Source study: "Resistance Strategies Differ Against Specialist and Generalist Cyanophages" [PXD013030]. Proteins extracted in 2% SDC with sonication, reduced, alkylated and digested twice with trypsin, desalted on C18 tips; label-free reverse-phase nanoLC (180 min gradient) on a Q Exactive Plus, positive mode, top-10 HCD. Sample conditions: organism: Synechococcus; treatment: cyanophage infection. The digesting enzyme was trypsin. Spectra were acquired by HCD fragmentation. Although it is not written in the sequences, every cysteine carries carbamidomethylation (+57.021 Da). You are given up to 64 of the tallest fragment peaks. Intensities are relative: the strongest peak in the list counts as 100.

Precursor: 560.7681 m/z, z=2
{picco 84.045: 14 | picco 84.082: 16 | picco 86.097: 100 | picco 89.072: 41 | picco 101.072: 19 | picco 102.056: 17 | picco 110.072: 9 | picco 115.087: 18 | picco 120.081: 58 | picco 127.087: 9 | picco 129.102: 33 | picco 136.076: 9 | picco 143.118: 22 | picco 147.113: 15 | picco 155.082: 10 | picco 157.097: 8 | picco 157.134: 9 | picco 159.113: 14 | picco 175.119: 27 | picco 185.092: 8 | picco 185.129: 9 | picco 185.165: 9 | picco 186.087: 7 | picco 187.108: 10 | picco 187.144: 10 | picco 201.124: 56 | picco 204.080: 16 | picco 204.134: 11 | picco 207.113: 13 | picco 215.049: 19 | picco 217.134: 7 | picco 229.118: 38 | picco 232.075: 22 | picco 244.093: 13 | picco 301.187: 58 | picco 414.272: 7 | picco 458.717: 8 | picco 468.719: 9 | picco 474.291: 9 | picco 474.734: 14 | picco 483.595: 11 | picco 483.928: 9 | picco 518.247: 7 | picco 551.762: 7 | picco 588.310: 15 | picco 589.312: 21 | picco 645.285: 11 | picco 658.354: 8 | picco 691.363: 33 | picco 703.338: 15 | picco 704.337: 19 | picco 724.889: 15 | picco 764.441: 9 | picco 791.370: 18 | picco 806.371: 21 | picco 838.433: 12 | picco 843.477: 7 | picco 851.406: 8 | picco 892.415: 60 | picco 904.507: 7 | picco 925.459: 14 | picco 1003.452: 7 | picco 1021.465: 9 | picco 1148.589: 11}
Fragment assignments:
ion	m/z
immonium L/I	86.097
y7+	892.415
a2+	201.124
b2+	229.118
y1+	175.119
y4+	589.312
y5+	704.337
y6+	791.370
immonium E	102.056
immonium E-H2O	84.045
y8+	1021.465
y8-H2O+	1003.452
parent-H2O++	551.762
Best hit: VETSDDWIR
Assignment confidence: high, 99%
Modified residues: none
Molecular formula: C48H73N13O18
Explained intensity: 34%